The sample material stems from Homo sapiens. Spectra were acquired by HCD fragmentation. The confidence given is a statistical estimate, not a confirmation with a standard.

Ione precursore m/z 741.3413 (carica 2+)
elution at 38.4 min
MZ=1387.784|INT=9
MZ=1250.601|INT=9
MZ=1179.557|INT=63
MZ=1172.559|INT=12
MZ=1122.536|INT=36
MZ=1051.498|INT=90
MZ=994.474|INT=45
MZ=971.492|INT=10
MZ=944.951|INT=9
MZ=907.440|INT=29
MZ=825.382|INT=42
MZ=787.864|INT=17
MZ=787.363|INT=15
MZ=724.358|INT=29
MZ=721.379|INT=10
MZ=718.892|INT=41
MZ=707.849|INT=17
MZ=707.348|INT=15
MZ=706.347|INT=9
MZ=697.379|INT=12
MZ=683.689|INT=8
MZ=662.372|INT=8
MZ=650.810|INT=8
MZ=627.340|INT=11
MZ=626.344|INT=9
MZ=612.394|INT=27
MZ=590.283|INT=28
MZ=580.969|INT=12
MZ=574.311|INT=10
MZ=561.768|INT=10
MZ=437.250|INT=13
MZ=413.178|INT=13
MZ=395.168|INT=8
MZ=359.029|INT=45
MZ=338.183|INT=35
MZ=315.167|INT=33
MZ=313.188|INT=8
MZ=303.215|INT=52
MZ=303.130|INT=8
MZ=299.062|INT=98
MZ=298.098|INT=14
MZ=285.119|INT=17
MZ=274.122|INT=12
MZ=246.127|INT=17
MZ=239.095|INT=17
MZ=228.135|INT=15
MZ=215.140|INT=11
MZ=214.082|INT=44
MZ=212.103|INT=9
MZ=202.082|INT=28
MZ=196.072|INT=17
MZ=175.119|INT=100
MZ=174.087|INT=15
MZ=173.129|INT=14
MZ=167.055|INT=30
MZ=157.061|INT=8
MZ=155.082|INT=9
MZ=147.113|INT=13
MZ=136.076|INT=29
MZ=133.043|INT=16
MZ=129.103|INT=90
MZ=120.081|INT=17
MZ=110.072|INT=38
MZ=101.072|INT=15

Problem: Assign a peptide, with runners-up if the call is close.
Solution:
1. GSSAGAGSGEFHVYR, 0.99

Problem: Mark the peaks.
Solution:
110.072 → imm. H
120.081 → imm. F
136.076 → imm. Y
175.119 → y1
202.082 → internal GSG
214.082 → b3-H2O
285.119 → b4-H2O
303.130 → b4
338.183 → y2
413.178 → b6-H2O
437.250 → y3
561.768 → y10 2+
574.311 → y4
590.283 → y11 2+
721.379 → y5
907.440 → y7
994.474 → y8
1051.498 → y9
1122.536 → y10
1179.557 → y11
1250.601 → y12

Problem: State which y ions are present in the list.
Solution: y1, y2, y3, y4, y5, y7, y8, y9, y10, y11 and y12.

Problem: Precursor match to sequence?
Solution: m/z (calc) = 741.3420; error = -1.0 ppm.

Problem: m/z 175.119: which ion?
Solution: The identity of the m/z 175.119 peak is y1: the last residue (R), charge 1+.